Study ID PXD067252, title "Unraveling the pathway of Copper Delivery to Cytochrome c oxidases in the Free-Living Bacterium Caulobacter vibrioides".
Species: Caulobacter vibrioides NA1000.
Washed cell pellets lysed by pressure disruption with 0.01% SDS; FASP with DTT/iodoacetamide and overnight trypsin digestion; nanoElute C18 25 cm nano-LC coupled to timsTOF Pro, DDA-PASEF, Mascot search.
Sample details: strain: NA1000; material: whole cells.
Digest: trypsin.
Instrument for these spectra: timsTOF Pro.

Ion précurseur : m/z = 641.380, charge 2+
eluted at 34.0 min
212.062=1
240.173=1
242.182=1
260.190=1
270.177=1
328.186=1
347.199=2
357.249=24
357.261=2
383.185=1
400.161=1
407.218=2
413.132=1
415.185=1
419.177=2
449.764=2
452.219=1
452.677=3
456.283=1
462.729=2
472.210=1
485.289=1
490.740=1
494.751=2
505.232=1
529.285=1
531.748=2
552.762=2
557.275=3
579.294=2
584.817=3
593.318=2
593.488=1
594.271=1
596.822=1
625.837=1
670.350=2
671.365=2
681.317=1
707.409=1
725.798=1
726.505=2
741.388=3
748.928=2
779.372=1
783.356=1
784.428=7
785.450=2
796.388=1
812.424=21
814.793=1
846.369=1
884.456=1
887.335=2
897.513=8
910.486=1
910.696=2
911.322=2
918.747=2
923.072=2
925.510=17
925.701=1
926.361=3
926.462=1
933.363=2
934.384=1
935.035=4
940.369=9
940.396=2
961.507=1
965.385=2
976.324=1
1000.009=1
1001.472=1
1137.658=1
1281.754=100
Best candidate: VRADDLAAIPLK
Match confidence: high, 90%
Also possible: none
Calculated mass: 1280.7452 Da; Matched intensity: 61%; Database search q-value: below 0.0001; Order taken from the database: V1-L6, P10-K12
Peak labels: 357.249 (y3+), 670.350 (b6+), 741.388 (b7+), 784.428 (a8+), 812.424 (b8+), 897.513 (a9+), 925.510 (b9+), 1281.754 (precursor+)